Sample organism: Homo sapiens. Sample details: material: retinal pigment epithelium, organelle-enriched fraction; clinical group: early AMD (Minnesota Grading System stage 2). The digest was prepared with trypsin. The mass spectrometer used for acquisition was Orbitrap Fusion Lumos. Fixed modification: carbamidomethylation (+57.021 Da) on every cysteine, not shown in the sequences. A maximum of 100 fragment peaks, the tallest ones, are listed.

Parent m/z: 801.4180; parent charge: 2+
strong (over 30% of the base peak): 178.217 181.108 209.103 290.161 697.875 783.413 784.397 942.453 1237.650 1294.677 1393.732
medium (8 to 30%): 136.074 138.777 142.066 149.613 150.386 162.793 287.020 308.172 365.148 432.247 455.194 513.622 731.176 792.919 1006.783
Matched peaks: 181.108 (a2), 209.103 (b2), 290.161 (b3-H2O), 308.172 (b3), 792.919 (parent-NH3^2), 942.453 (y9), 1237.650 (y12), 1294.677 (y13), 1393.732 (y14)
Suggested sequence: HAVGPVVVHCSAGVGR
Estimated probability: 0.90
Alternative assignments: -
Mods: only the fixed ones | Monoisotopic mass: 1600.8256 Da | Explained intensity: 53% | Bond coverage: 4 of 15 | From protein: Receptor-type tyrosine-protein phosphatase zeta (PTPRZ1, P23471) | Protein positions: 1924-1939 | Organism: Homo sapiens | Observed mass: 1600.821 Da